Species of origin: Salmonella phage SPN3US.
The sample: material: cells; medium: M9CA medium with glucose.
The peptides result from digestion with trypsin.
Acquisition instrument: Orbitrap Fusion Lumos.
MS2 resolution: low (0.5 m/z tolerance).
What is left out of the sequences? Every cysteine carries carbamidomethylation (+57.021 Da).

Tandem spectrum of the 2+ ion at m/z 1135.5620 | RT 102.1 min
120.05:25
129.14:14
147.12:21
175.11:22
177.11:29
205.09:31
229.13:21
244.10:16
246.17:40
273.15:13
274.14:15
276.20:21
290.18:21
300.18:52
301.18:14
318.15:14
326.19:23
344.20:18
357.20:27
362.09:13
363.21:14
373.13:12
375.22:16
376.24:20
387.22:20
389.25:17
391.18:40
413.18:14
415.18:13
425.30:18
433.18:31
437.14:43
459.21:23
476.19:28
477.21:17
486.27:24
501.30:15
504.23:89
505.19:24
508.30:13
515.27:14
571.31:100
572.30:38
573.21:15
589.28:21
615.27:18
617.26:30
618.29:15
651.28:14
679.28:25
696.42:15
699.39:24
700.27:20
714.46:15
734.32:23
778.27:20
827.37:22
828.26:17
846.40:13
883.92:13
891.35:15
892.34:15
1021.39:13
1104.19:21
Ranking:
- GFLDAIFDCANSLM(+15.99)KPVEVK | very high, 99%
Formula: C101H160N24O31S2 | Mass error: -1.2 ppm | Intensity explained: 56% | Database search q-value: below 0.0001 | Source protein: Uncharacterized protein (SPN3US_0055, G5DEE8) | Species: Salmonella phage | Neutral mass: 2269.109 Da
Interpreted peaks:
  120.05 Imm-F
  129.14 y1-H2O
  147.12 y1
  177.11 a2
  205.09 b2
  229.13 y2-NH3
  246.17 y2
  290.18 a3
  300.18 b3-H2O
  318.15 b3
  357.20 y3-H2O
  375.22 y3
  415.18 b4-H2O
  433.18 b4
  476.19 a5
  486.27 b5-H2O
  504.23 b5
  505.19 b5 isotope
  571.31 y5
  572.30 y5 isotope
  589.28 a6
  617.26 b6
  618.29 b6 isotope
  696.42 y12++
  699.39 y6
  827.37 y14++
  846.40 y7
  883.92 y15++
  1021.39 b9-H2O